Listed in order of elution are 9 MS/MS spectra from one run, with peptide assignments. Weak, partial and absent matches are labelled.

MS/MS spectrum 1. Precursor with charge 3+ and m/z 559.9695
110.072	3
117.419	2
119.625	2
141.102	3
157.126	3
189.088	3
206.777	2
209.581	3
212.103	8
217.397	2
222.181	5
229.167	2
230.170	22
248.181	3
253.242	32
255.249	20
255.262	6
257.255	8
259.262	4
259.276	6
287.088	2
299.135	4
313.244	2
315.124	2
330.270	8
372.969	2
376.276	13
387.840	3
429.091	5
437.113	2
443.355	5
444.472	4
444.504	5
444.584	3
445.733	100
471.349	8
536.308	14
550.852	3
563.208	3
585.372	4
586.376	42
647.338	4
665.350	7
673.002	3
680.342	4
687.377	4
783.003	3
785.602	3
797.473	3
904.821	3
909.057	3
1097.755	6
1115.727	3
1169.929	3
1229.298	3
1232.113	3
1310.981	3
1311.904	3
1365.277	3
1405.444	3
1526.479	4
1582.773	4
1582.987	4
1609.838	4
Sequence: K(+229.16)LDPNSEEC(+57.02)K(+229.16)
P(correct): 0.85
Alternative assignments: none close
Share of listed intensity explained: 28%; Cleavages seen: 6 of 9
Ion assignments:
intact tag	230.17
PNS internal	299.14
a1+	330.27
y1+	376.28
a2+	443.36
b2+	471.35
y2+	536.31
b3+	586.38
y3-H2O+	647.34
y3+	665.35
b5+	797.47

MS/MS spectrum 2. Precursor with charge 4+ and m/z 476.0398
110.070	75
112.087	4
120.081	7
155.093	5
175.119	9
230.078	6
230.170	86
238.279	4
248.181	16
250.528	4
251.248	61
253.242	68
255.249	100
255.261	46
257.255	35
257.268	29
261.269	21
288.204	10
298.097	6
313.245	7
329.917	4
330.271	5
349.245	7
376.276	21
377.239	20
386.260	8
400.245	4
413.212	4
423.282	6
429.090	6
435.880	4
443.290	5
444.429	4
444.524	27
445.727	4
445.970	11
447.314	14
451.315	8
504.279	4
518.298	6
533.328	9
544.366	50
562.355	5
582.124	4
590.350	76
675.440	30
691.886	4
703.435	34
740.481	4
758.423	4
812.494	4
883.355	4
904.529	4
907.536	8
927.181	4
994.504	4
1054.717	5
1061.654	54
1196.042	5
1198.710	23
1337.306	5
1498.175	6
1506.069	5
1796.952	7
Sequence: (+229.16)-FVGGIHC(+57.02)K(+229.16)PAK(+229.16)
P(correct): 0.99
Alternative assignments: none close
Share of listed intensity explained: 47%; Cleavages seen: 9 of 10
Ion assignments:
imm(H)	110.07
imm(F)	120.08
intact tag	230.17
a1+	349.25
y1+	376.28
b1+	377.24
y6+++	400.25
y2+	447.31
y4++	451.32
b3+	533.33
y3+	544.37
a4+	562.36
b4+	590.35
a5+	675.44
b5+	703.44
y5+	1061.65
y6+	1198.71

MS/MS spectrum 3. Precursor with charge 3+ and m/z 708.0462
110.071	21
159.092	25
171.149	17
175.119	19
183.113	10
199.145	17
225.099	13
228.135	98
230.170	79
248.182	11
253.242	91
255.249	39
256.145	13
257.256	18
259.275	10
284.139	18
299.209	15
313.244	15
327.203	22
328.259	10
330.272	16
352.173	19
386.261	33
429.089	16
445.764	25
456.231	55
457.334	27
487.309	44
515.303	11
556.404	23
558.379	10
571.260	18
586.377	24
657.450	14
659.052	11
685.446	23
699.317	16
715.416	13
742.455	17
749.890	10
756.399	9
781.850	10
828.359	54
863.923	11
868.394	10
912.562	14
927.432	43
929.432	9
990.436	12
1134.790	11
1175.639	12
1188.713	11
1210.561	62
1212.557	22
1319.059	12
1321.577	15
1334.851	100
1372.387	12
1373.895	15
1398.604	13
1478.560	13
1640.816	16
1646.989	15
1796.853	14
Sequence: GAVVVK(+229.16)EPWVEQDSHGR
P(correct): 0.99
Alternative assignments: none close
Share of listed intensity explained: 41%; Cleavages seen: 9 of 16
Ion assignments:
imm(H)	110.07
imm(W)	159.09
y1+	175.12
b3+	228.14
intact tag	230.17
a4+	299.21
b4+	327.20
y3-NH3+	352.17
y4+	456.23
VVK(+229.16) internal	556.40
y5+	571.26
VK(+229.16)E internal	586.38
VVK(+229.16)E internal	685.45
y6+	699.32
y7+	828.36
y8+	927.43
y10+	1210.56

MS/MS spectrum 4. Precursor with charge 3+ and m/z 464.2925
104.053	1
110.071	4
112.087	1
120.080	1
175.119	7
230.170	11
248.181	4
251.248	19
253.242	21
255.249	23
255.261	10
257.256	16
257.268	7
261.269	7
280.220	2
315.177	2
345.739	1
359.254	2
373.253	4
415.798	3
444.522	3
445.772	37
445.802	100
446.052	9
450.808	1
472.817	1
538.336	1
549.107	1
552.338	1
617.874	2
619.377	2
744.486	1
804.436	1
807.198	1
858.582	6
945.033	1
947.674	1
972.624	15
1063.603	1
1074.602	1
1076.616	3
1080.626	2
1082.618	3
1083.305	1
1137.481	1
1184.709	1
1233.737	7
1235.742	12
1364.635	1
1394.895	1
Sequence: (+229.16)-K(+229.16)ASINMLR
P(correct): 0.85
Alternative assignments: none close
Share of listed intensity explained: 14%; Cleavages seen: 6 of 7
Ion assignments:
imm(M)	104.05
imm(R-NH3)	112.09
y1+	175.12
intact tag	230.17
y5-NH3++	315.18
b3++	373.25
b6++	552.34
y7+	804.44
b4+	858.58
b5+	972.62

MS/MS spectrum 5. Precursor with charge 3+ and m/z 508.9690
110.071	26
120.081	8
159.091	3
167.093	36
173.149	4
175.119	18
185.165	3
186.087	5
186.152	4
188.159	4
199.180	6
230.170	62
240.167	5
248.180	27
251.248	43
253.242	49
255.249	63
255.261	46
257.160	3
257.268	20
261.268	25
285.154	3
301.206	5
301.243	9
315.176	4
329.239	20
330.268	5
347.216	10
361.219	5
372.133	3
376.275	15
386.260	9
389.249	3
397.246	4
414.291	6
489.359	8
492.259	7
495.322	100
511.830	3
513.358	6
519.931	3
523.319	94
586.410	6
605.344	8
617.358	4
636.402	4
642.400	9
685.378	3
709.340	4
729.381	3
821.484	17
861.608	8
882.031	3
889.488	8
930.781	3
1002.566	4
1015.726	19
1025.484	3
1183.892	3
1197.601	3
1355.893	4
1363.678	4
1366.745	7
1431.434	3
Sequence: (+229.16)-VH(+57.02)IGQVIMSVR
P(correct): 0.75
Alternative assignments: none close
Ion assignments:
imm(H)	110.07
y1+	175.12
intact tag	230.17
y2-NH3+	257.16
GQV internal	285.15
a1+	301.24
b1+	329.24
b4++	347.22
y3+	361.22
y4+	492.26
a2+	495.32
b2+	523.32
y5+	605.34
b9-H2O++	617.36
b3+	636.40
b5+	821.48
y8+	889.49

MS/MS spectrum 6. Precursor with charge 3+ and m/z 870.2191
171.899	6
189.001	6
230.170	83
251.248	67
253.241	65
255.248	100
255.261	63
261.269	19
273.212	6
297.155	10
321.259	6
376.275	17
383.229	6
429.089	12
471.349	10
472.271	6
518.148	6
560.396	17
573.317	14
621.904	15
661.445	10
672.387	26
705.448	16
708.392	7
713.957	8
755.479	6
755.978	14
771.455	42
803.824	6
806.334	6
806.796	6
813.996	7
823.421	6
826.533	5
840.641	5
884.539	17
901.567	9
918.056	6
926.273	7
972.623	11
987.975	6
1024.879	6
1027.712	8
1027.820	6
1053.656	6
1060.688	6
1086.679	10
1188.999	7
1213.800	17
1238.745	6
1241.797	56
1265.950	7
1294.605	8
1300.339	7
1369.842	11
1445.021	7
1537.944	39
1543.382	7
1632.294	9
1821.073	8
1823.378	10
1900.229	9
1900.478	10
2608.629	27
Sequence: (+229.16)-AGNTVVLK(+229.16)PAQVTPLTALK(+229.16)
P(correct): 0.99
Alternative assignments: none close
Share of listed intensity explained: 42%; Cleavages seen: 13 of 18
Ion assignments:
intact tag	230.17
a1+	273.21
PAQ internal	297.16
y1+	376.28
PLTA internal	383.23
y2-H2O+	471.35
b3+	472.27
y3+	560.40
b4+	573.32
y4+	661.45
b5+	672.39
b10++	705.45
b6+	771.46
b7+	884.54
b14++	918.06
y7+	972.62
a8+	1213.80
b8+	1241.80
b11+	1537.94
precursor+	2608.63

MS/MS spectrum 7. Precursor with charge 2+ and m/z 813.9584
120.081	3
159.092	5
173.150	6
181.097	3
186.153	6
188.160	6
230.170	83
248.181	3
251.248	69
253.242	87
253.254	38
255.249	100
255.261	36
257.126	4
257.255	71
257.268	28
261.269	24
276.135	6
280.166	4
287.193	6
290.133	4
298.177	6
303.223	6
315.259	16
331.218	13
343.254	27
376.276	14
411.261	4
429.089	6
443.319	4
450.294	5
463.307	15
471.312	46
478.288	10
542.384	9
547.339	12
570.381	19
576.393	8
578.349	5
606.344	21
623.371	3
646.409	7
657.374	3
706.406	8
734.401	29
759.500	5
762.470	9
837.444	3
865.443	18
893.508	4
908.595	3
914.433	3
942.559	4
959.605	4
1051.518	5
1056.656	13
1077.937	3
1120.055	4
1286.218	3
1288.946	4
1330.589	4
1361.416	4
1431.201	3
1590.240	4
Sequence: (+229.16)-TFQQMWISK(+229.16)
P(correct): 0.99
Alternative assignments: none close
Share of listed intensity explained: 26%; Cleavages seen: 8 of 8
Ion assignments:
imm(F)	120.08
imm(W)	159.09
intact tag	230.17
a1+	303.22
b1+	331.22
y1+	376.28
a2+	450.29
y2+	463.31
b2+	478.29
y3+	576.39
a3+	578.35
b3+	606.34
a4+	706.41
b4+	734.40
y4+	762.47
a5+	837.44
b5+	865.44
y5+	893.51
b6+	1051.52

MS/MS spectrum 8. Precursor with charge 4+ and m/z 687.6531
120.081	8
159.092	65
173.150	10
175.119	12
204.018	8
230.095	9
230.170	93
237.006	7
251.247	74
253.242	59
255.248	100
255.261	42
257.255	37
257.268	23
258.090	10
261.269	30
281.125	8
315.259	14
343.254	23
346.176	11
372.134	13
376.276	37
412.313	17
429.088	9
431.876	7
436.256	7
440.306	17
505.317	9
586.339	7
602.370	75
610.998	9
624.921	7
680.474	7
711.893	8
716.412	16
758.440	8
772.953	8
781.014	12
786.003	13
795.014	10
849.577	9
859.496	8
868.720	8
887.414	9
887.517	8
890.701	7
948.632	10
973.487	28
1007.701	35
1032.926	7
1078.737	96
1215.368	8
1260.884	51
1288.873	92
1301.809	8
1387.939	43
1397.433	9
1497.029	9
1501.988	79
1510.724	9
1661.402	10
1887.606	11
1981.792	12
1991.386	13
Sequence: (+229.16)-PLPLK(+229.16)APLVNSWPC(+57.02)NPEK(+229.16)
P(correct): 0.95
Alternative assignments: none close
Share of listed intensity explained: 54%; Cleavages seen: 12 of 17
Ion assignments:
imm(W)	159.09
PC(+57.02)-CO internal	230.10
intact tag	230.17
PC(+57.02) internal	258.09
PC(+57.02)N internal	372.13
y1+	376.28
a2+	412.31
b2+	440.31
y2+	505.32
y3+	602.37
y4+	716.41
b11-H2O++	786.00
b11++	795.01
PLK(+229.16)APL internal	849.58
y6+	973.49
b5+	1007.70
b6+	1078.74
a8+	1260.88
b8+	1288.87
b9+	1387.94
b10+	1501.99

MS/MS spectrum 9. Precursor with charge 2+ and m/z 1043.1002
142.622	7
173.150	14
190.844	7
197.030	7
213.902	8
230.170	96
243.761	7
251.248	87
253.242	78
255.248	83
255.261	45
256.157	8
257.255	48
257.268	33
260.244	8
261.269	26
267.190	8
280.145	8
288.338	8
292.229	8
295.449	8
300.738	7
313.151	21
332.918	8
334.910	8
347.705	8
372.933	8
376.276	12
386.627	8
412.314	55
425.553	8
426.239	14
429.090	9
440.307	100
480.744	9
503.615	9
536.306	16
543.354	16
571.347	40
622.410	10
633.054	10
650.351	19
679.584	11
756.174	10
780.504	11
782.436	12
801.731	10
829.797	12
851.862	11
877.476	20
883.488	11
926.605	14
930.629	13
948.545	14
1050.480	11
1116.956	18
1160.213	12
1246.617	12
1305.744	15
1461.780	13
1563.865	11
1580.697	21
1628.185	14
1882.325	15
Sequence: (+229.16)-PLMPNTILVGGINC(+57.02)K(+229.16)
P(correct): 0.99
Alternative assignments: none close
Share of listed intensity explained: 34%; Cleavages seen: 8 of 14
Ion assignments:
intact tag	230.17
PNT internal	313.15
y1+	376.28
a2+	412.31
b2+	440.31
y2+	536.31
a3+	543.35
b3+	571.35
y3+	650.35
b5+	782.44
y6+	877.48
b6+	883.49
b11-NH3+	1305.74

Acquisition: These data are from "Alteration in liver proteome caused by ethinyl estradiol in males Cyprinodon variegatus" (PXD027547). The analysed material came from Cyprinodon variegatus. Sample conditions: run type: fraction series; material: liver; sex: male; TMT mix: 5 ethinyl estradiol 100 ng/L pools and 5 solvent control (DMSO) pools; time: 7 days exposure. Cleaved with trypsin. Recorded on LTQ Orbitrap Elite.